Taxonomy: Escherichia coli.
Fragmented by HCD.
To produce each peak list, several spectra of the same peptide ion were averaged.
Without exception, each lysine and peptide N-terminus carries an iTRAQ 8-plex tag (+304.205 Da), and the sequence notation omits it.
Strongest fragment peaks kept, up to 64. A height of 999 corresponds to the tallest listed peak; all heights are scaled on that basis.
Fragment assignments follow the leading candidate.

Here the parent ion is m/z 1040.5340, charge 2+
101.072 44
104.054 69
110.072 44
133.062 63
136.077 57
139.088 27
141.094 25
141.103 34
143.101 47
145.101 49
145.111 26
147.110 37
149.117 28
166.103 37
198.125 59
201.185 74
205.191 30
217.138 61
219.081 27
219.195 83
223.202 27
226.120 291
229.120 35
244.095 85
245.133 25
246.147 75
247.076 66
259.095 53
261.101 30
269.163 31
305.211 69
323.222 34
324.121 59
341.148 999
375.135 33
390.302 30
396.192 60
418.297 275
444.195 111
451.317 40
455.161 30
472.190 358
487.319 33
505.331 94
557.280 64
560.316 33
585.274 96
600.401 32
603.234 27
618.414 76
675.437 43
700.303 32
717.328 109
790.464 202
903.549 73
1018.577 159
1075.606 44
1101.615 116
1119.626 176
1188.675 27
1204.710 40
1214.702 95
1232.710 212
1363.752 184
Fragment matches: 101.072 is imm(Q), 104.054 is imm(M), 133.062 is y1, 229.120 is y2-17, 246.147 is y2, 305.211 is intact tag, 341.148 is int(PQD), 375.135 is int(QDM), 390.302 is a1, 418.297 is b1, 472.190 is int(MPQD), 487.319 is b2-18, 505.331 is b2, 585.274 is int(PQDMI), 600.401 is b3-18, 618.414 is b3, 675.437 is b4, 700.303 is y6-17, 717.328 is y6, 790.464 is b5, 903.549 is b6, 1018.577 is b7, 1101.615 is b8-18, 1119.626 is b8, 1204.710 is a9, 1214.702 is b9-18, 1232.710 is b9, 1363.752 is b10
Interpretation: LSLGDLDTLMPQDMIN
Estimated confidence: 99%
Calculated mass: 2079.0535 Da
Species: Escherichia coli
Order taken from the database: P11-M14